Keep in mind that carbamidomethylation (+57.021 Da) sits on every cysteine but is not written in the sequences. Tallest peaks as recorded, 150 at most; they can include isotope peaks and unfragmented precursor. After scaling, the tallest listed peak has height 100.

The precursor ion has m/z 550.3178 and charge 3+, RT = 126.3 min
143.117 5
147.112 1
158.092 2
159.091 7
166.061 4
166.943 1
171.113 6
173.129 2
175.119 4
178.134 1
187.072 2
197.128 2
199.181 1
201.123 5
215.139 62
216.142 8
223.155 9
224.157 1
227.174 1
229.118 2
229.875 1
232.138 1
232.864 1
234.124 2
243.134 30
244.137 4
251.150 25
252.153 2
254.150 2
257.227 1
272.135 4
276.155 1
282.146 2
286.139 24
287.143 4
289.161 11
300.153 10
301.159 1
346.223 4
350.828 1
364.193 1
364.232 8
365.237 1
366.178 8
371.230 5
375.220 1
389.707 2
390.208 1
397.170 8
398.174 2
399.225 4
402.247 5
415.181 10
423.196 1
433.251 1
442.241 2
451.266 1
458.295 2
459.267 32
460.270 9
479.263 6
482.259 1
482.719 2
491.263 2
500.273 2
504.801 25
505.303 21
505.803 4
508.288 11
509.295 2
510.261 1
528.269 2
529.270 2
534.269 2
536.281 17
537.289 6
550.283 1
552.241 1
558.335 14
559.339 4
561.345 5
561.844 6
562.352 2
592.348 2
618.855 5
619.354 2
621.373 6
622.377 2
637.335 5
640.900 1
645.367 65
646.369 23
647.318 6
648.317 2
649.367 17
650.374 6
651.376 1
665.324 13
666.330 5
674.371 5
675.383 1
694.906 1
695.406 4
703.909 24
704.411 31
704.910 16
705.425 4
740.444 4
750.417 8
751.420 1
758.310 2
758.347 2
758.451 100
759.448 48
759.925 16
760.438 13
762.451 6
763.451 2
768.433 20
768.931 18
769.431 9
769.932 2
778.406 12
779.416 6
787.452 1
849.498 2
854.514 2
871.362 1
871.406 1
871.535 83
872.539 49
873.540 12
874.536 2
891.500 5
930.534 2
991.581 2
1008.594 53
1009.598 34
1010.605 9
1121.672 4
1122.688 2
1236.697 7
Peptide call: IEGLDIHLLSVGLGGR
ID confidence: 99%
PTMs: none
Precursor mass error: +0.5 ppm
Intensity explained: 83%
Cleavages seen: 15 of 15
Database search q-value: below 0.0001
From protein: PorV/PorQ family protein (B9G79_03675, A0A1Z3N5H8)
Protein positions: 69-84
Organism: Bdellovibrio bacteriovorus
Neutral mass: 1647.932 Da
Stretches of unproven order: none
Ion assignments:
175.119: y(1)
232.138: y(2)
289.161: y(3)
402.247: y(4)
459.267: y(5)
558.335: y(6)
645.367: y(7)
758.451: y(8)
871.535: y(9)
1008.594: y(10)
504.801: y(10)^2+
1121.672: y(11)
561.345: y(11)^2+
1236.697: y(12)
618.855: y(12)^2+
703.909: y(14)^2+
768.433: y(15)^2+
243.134: b(2)
300.153: b(3)
528.269: b(5)
778.406: b(7)
389.707: b(7)^2+
891.500: b(8)
158.092: y(1)-NH3
272.135: y(3)-NH3
442.241: y(5)-NH3
740.444: y(8)-H2O
854.514: y(9)-NH3
694.906: y(14)-H2O^2+
759.925: y(15)-NH3^2+
282.146: b(3)-H2O
510.261: b(5)-H2O
215.139: a(2)
500.273: a(5)
750.417: a(7)
143.117: int(GL-CO)
171.113: int(GL)
173.129: int(LS-CO)
187.072: int(EG)
199.181: int(LL-CO)
201.123: int(LS)
223.155: int(IH-CO)
227.174: int(LL)
229.118: int(LD)
251.150: int(IH)
286.139: int(GLD)
364.232: int(IHL)
366.178: int(DIH)
399.225: int(GLDI)
415.181: int(EGLD)
451.266: int(HLLS)
479.263: int(LDIH)
216.142: a(2) 13C
224.157: int(IH-CO) 13C
244.137: b(2) 13C
252.153: int(IH) 13C
287.143: int(GLD) 13C
301.159: b(3) 13C
365.237: int(IHL) 13C
390.208: b(7)^2+ 13C
460.270: y(5) 13C
505.303: y(10)^2+ 13C
505.803: y(10)^2+ 13C2
559.339: y(6) 13C
561.844: y(11)^2+ 13C
619.354: y(12)^2+ 13C
646.369: y(7) 13C
704.411: y(14)^2+ 13C
704.910: y(14)^2+ 13C2
751.420: a(7) 13C
759.448: y(8) 13C
768.931: y(15)^2+ 13C
769.431: y(15)^2+ 13C2
769.932: y(15)^2+ 13C3
779.416: b(7) 13C
872.539: y(9) 13C
873.540: y(9) 13C2
874.536: y(9) 13C3
1009.598: y(10) 13C
1010.605: y(10) 13C2

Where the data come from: Recorded for this sample: organism: Bdellovibrio bacteriovorus; material: cells; extract: whole cell extract; method: Q Exactive, HCD, 120 min gradient. Peptides were generated by digestion with trypsin. Ion dissociation was performed by HCD.